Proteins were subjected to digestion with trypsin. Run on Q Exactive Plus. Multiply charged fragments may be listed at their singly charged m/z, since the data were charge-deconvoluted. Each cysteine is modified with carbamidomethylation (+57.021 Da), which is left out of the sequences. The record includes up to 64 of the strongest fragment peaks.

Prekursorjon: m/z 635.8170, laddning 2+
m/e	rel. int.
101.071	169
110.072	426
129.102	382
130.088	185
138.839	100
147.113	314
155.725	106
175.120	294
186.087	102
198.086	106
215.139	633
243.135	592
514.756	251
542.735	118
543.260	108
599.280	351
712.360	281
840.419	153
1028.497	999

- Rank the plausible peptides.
  1. LESTQLHAEDK (high, 99%)

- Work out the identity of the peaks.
  1028.497 y9, 215.139 a2, 243.135 b2, 110.072 H immonium, 129.102 y1-H2O, 599.280 y5, 147.113 y1, 712.360 y6, 514.756 y9++, 130.088 y1-NH3, 101.071 Q immonium, 840.419 y7

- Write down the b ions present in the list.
  b2.

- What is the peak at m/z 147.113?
  The m/z 147.113 peak is y1, meaning the last residue (K), charge 1+.

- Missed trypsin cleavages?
  No site was missed.

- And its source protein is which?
  DNA recombination protein RmuC (TUM16652_13570, A0ABD0BRX2), residues 90 to 100; the same sequence is also encoded elsewhere (other genes: 7).